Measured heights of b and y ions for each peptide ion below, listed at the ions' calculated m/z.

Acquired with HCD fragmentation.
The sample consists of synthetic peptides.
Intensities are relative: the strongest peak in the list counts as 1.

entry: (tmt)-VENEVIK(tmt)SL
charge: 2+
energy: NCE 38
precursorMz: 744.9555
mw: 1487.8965
peak_mz: [635.892,701.367,329.239,800.435,576.392,458.281,689.476,913.519,679.408,1160.672,788.544,1031.630,572.324,917.587]
height: [1.000,0.890,0.820,0.820,0.790,0.680,0.570,0.570,0.460,0.380,0.330,0.260,0.240,0.150]
ion: ["b7^2","b4","b1","b5","y3","b2","y4","b6","b8^2","y8","y5","y7","b3","y6"]

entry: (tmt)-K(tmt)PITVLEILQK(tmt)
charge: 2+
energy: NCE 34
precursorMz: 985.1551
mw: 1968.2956
peak_mz: [587.428,1382.882,376.276,504.334,617.418,620.407,1239.808,1352.892,676.950,730.502,797.565,972.629,859.545,1465.976,898.613,997.681,1172.745,1110.765,1594.034,733.492,1071.698,499.344,555.886]
height: [1.000,0.570,0.270,0.200,0.180,0.170,0.130,0.130,0.120,0.120,0.090,0.090,0.080,0.080,0.070,0.070,0.070,0.060,0.050,0.040,0.030,0.020,0.020]
ion: ["b1","y10","y1","y2","y3","b7^2","b7","b8","b8^2","y4","b3","y6","y5","b9","b4","b5","y8","b6","b10","b9^2","y7","b5^2","b6^2"]

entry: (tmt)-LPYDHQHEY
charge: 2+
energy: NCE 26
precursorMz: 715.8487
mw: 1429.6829
peak_mz: [625.312,983.515,718.397,560.790,448.183,1088.443,855.456,343.254,713.300,492.261,576.241,428.232,828.327,544.725,603.370,1120.574,440.307]
height: [1.000,0.500,0.470,0.430,0.350,0.290,0.260,0.250,0.240,0.160,0.050,0.030,0.030,0.020,0.020,0.020,0.010]
ion: ["b8^2","b6","b4","b7^2","y3","y8","b5","b1","y5","b6^2","y4","b5^2","y6","y8^2","b3","b7","b2"]

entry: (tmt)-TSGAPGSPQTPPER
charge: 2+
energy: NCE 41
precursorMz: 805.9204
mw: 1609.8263
peak_mz: [546.308,498.267,475.271,787.415,175.119,1065.532,331.218,824.426,1280.623,418.250,700.383,1012.526,599.315,1193.591,401.214,1113.574,968.480,1136.569,911.458,643.361,727.373,304.162,412.717,884.468]
height: [1.000,0.890,0.640,0.630,0.570,0.540,0.370,0.280,0.250,0.240,0.200,0.160,0.130,0.130,0.100,0.100,0.090,0.080,0.060,0.030,0.030,0.020,0.010,0.010]
ion: ["b4","y4","b3","b7","y1","y10","b1","y7","y13","b2","b6","b9","y5","y12","y3","b10","y9","y11","y8","b5","y6","y2","y7^2","b8"]

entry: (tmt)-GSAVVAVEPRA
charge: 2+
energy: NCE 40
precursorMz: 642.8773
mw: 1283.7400
peak_mz: [343.209,544.329,714.435,445.261,374.224,942.546,813.503,287.192,741.425,642.357,571.320,598.353,840.494,246.156,911.531,998.563]
height: [1.000,0.490,0.410,0.290,0.120,0.120,0.090,0.070,0.050,0.040,0.030,0.030,0.030,0.020,0.020,0.020]
ion: ["y3","b4","b6","b3","b2","b8","b7","b1","y7","y6","y5","b10^2","y8","y2","y9","y10"]

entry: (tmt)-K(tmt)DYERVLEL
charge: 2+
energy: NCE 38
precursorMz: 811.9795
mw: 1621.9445
peak_mz: [702.455,921.504,746.432,575.835,629.398,681.911,587.428,1036.531,625.369,994.561,497.784,758.441,865.518,261.145]
height: [1.000,0.990,0.740,0.680,0.410,0.390,0.220,0.220,0.210,0.190,0.150,0.090,0.050,0.030]
ion: ["b2","y7","b8^2","b5^2","y5","b7^2","b1","y8","b6^2","b4","b4^2","y6","b3","y2"]

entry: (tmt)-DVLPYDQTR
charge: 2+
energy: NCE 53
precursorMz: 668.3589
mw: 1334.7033
peak_mz: [345.197,444.266,175.119,557.350,404.225,276.167,779.368]
height: [1.000,0.360,0.250,0.150,0.130,0.050,0.010]
ion: ["b1","b2","y1","b3","y3","y2","y6"]

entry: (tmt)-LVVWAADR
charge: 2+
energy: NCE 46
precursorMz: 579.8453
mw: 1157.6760
peak_mz: [175.119,442.323,343.254,541.391,727.470,618.299,432.220,717.368,816.436,290.146,361.183,798.508]
height: [1.000,0.680,0.650,0.560,0.130,0.100,0.090,0.090,0.090,0.060,0.050,0.050]
ion: ["y1","b2","b1","b3","b4","y5","y4","y6","y7","y2","y3","b5"]

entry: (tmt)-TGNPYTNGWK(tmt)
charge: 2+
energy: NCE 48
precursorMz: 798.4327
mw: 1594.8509
peak_mz: [502.282,376.276,388.239,331.218,619.377,562.355,599.335,762.398,733.419,834.467,977.489,1094.583,863.446]
height: [1.000,0.560,0.460,0.430,0.210,0.150,0.140,0.130,0.110,0.090,0.050,0.040,0.030]
ion: ["b3","y1","b2","b1","y3","y2","b4","b5","y4","y5","b7","y7","b6"]

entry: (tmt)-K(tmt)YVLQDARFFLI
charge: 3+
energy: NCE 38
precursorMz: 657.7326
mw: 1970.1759
peak_mz: [603.368,766.461,425.284,375.749,481.826,294.218,545.855,1122.631,1009.547,638.887,881.488,245.186,587.428,864.006,132.102,1221.699,1384.762,750.491,849.560,920.548,695.424,716.937,790.472]
height: [1.000,0.660,0.520,0.380,0.270,0.210,0.150,0.150,0.130,0.100,0.090,0.060,0.060,0.060,0.050,0.050,0.050,0.040,0.040,0.040,0.030,0.020,0.020]
ion: ["b6^2","y6","b3^2","b2^2","b4^2","b1^2","b5^2","y9","y8","b7^2","y7","y2","b1","b10^2","y1","y10","y11","b2","b3","b11^2","y5","b8^2","b9^2"]

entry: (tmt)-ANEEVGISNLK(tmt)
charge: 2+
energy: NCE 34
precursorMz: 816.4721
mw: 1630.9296
peak_mz: [673.335,860.540,376.276,942.509,772.404,959.609,544.293,690.435,301.207,829.425,1256.668,1331.737,1029.541,1143.584,1088.651,603.403,415.250]
height: [1.000,0.980,0.710,0.690,0.640,0.600,0.560,0.550,0.530,0.470,0.330,0.330,0.290,0.290,0.260,0.230,0.210]
ion: ["b4","y6","y1","b7","b5","y7","b3","y4","b1","b6","b10","y10","b8","b9","y8","y3","b2"]

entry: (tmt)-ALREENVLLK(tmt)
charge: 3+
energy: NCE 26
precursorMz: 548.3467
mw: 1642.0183
peak_mz: [489.360,414.742,577.840,602.444,521.298,376.276,634.382,471.764,815.555,701.512,285.700,350.221,671.916,301.726,245.184,301.207]
height: [1.000,0.750,0.750,0.740,0.620,0.590,0.420,0.350,0.300,0.200,0.130,0.120,0.120,0.080,0.050,0.050]
ion: ["y2","b5^2","b8^2","y3","b7^2","y1","b9^2","b6^2","y5","y4","b3^2","b4^2","y9^2","y3^2","y2^2","b1"]

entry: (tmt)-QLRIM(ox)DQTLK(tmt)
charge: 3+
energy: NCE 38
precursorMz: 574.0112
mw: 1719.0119
peak_mz: [376.276,718.466,489.360,590.407,501.784,358.229,314.211,471.313,833.493,565.813,616.337,681.902,627.414,672.879,1344.751]
height: [1.000,0.792,0.750,0.583,0.542,0.333,0.292,0.250,0.167,0.083,0.083,0.083,0.042,0.042,0.042]
ion: ["y1","y4","y2","y3","b6^2","b1","b3^2","b2","y5","b7^2","b8^2","y9^2","b3","b9^2","b9"]

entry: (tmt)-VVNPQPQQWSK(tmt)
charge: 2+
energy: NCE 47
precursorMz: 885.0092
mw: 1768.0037
peak_mz: [329.239,542.350,428.307,463.308,376.276,649.387,777.446,1002.557,639.403,767.461,905.504]
height: [1.000,0.430,0.420,0.290,0.280,0.160,0.070,0.060,0.050,0.040,0.020]
ion: ["b1","b3","b2","y2","y1","y3","y4","y6","b4","b5","y5"]